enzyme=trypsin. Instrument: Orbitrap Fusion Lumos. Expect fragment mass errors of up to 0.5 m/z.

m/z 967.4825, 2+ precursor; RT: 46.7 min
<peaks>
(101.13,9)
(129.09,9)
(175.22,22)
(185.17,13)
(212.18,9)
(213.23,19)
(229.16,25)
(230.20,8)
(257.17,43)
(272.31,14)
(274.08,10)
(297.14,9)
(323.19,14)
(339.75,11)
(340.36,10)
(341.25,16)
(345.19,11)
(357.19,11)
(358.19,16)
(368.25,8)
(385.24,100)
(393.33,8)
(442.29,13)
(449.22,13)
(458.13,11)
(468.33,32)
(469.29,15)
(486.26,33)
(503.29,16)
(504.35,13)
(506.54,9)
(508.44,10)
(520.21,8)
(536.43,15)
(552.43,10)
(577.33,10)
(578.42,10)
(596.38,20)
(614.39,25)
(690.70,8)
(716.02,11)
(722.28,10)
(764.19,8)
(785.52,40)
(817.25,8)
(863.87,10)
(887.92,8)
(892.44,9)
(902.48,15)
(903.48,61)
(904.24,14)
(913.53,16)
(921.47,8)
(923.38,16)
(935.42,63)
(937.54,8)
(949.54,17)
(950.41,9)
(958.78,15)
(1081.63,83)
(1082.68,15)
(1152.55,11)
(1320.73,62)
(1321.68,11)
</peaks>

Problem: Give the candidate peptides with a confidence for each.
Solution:
1. [+26.0157]-TEQTQPAAPAQPTSDIPR	strong

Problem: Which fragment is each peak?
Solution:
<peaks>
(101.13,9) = unknown
(129.09,9) = unknown
(175.22,22) = y1
(185.17,13) = unknown
(212.18,9) = unknown
(213.23,19) = unknown
(229.16,25) = a2
(230.20,8) = unknown
(257.17,43) = b2
(272.31,14) = y2
(274.08,10) = unknown
(297.14,9) = unknown
(323.19,14) = unknown
(339.75,11) = unknown
(340.36,10) = unknown
(341.25,16) = unknown
(345.19,11) = unknown
(357.19,11) = a3
(358.19,16) = unknown
(368.25,8) = b3-NH3 or y3-NH3
(385.24,100) = b3 or y3
(393.33,8) = unknown
(442.29,13) = unknown
(449.22,13) = unknown
(458.13,11) = unknown
(468.33,32) = b4-H2O
(469.29,15) = unknown
(486.26,33) = b4
(503.29,16) = unknown
(504.35,13) = unknown
(506.54,9) = unknown
(508.44,10) = unknown
(520.21,8) = unknown
(536.43,15) = unknown
(552.43,10) = unknown
(577.33,10) = unknown
(578.42,10) = unknown
(596.38,20) = b5-H2O
(614.39,25) = b5
(690.70,8) = unknown
(716.02,11) = unknown
(722.28,10) = unknown
(764.19,8) = unknown
(785.52,40) = y7
(817.25,8) = unknown
(863.87,10) = unknown
(887.92,8) = unknown
(892.44,9) = unknown
(902.48,15) = unknown
(903.48,61) = unknown
(904.24,14) = unknown
(913.53,16) = y8
(921.47,8) = unknown
(923.38,16) = unknown
(935.42,63) = unknown
(937.54,8) = unknown
(949.54,17) = unknown
(950.41,9) = unknown
(958.78,15) = precursor-H2O²⁺
(1081.63,83) = y10
(1082.68,15) = y10 M+1
(1152.55,11) = y11
(1320.73,62) = y13
(1321.68,11) = y13 M+1
</peaks>